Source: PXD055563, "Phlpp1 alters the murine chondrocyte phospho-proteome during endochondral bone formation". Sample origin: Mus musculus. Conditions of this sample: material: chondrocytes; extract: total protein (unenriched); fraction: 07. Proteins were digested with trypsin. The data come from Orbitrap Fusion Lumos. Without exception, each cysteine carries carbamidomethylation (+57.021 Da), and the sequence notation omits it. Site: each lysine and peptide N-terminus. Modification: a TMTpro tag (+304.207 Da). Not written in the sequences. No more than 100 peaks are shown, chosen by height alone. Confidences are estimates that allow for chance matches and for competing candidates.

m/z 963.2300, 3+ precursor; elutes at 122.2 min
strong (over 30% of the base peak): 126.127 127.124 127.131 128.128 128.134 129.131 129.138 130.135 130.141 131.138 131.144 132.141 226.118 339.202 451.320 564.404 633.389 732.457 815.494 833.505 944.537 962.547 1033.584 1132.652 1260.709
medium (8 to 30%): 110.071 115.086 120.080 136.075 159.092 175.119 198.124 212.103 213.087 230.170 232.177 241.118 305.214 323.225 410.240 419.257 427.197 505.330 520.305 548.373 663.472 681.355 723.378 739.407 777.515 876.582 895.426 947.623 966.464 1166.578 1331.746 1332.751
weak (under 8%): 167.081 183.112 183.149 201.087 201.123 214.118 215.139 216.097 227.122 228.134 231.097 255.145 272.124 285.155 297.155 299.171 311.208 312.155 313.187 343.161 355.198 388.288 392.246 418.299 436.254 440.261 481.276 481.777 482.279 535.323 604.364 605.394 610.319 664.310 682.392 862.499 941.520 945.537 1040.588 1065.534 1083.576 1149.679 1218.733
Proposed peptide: NTLVTEAVQAPQLAAEAVNVIK (99%)
Modified residues: only the fixed ones | Elemental formula: C116[13C]14H221N29[15N]4O39 | Calculated mass: 2886.6676 Da | Intensity explained: 79% | Backbone bonds with an ion: 16 of 21 | Source protein: H/ACA ribonucleoprotein complex subunit DKC1 (Dkc1, Q9ESX5) | Protein's organism: Mus musculus | Order not shown by the fragments: E6-A7, P11-L13, A14-E16
Peaks accounted for: tag reporter = 126.127, tag reporter = 127.124, tag reporter = 127.131, tag reporter = 128.128, tag reporter = 128.134, tag reporter = 129.131, tag reporter = 129.138, tag reporter = 130.135, tag reporter = 130.141, tag reporter = 131.138, tag reporter = 131.144, tag reporter = 132.141, VT-H2O internal = 183.112, PQ-CO internal = 198.124, EA internal = 201.087, VT internal = 201.123, TE-H2O internal = 213.087, VN internal = 214.118, TL internal = 215.139, PQ internal = 226.118, PQ internal+i = 227.122, VQ internal = 228.134, TE internal = 231.097, AAE internal = 272.124, AVN internal = 285.155, QAP internal = 297.155, AVQ internal = 299.171, tag ion = 305.214, QLA internal = 313.187, PQL internal = 339.202, AAEA internal = 343.161, APQL internal = 410.240, b1 = 419.257, y1 = 451.320, PQLAA internal = 481.276, b2 = 520.305, y2 = 564.404, a3 = 605.394, PQLAAE internal = 610.319, b3 = 633.389, y3 = 663.472, b4 = 732.457, y4 = 777.515, b5-H2O = 815.494, b5 = 833.505, y5 = 876.582, b6-H2O = 944.537, b6-H2O+i = 945.537, y6 = 947.623, b7 = 1033.584, b8 = 1132.652, y9 = 1218.733, b9 = 1260.709, b10 = 1331.746, b10+i = 1332.751